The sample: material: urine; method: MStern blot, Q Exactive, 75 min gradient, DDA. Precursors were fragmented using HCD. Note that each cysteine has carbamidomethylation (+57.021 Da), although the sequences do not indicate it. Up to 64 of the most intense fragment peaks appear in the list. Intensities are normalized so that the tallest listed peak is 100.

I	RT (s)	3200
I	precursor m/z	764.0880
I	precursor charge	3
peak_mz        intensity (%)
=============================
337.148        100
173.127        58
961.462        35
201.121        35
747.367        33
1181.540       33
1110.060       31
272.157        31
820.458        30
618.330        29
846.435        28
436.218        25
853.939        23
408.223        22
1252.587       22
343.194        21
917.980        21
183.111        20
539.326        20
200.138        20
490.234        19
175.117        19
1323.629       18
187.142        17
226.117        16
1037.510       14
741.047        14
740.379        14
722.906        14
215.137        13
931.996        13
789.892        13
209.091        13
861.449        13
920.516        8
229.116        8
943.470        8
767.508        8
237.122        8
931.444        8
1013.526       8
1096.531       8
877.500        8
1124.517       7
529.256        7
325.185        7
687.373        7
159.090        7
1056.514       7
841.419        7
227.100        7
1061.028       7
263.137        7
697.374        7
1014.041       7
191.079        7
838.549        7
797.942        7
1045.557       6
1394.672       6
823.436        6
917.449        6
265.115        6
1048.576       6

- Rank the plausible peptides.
  SLAALKKALAAAGYDVEKNNSR (99%)

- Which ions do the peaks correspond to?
  173.127 a2 | 175.117 y1 | 183.111 b2-H2O | 200.138 int KA | 201.121 b2 | 229.116 int VE | 272.157 b3 | 325.185 b4-H2O | 343.194 b4 | 490.234 y4 | 618.330 y5 | 697.374 y20³⁺ | 722.906 b15²⁺ | 747.367 y6 | 789.892 y15²⁺ | 846.435 y7 | 853.939 y16²⁺ | 917.980 y17²⁺ | 961.462 y8 | 1045.557 y20²⁺ | 1124.517 y9 | 1181.540 y10 | 1252.587 y11 | 1323.629 y12 | 1394.672 y13